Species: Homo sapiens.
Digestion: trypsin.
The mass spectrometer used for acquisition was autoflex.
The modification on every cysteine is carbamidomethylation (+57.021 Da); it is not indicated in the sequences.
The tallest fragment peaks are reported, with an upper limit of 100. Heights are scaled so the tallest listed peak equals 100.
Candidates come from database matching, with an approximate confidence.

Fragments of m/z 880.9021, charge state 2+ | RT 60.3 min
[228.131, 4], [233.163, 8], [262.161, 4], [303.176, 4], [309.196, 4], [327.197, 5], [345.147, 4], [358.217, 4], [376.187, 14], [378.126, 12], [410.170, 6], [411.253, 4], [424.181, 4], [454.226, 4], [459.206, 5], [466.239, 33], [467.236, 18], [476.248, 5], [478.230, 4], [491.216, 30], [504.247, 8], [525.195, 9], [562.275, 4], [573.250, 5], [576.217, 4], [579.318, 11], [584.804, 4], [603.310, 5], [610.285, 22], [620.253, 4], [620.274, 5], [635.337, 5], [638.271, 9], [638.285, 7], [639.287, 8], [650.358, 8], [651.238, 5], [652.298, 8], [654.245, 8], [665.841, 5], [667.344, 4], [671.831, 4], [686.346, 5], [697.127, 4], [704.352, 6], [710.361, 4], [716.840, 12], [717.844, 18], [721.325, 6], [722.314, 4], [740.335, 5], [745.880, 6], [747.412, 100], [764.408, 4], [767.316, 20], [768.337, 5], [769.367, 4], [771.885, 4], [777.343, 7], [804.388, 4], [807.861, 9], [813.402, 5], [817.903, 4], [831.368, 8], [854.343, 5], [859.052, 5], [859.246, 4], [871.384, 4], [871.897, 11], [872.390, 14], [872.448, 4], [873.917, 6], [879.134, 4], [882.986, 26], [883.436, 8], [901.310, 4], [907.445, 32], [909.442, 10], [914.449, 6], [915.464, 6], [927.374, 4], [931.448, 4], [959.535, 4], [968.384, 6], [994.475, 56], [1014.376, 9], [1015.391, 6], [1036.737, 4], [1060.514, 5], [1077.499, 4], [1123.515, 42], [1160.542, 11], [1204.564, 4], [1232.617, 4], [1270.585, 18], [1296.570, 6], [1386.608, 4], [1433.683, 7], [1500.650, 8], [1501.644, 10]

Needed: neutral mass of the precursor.
1759.790 Da [(m/z − 1.00728) × 2].

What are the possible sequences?
FLDDFESCPALYQR
Confidence: very high
Could also be: none close

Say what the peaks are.
747.412 y6, 994.475 y8, 1123.515 y9, 466.239 y3, 907.445 y7, 491.216 b4, 610.285 a5, 767.316 b6, 1270.585 y10, 376.187 b3, 872.390 parent-NH3++, 378.126 internal DDF, 579.318 y4, 871.897 parent-H2O++, 1501.644 y12 13C, 1014.376 b8, 650.358 y5, 1500.650 y12, 233.163 a2, 638.285 b5, 620.274 b5-H2O, 854.343 b7, 476.248 internal ALYQ, 454.226 y7++, 303.176 y2, 562.275 y9++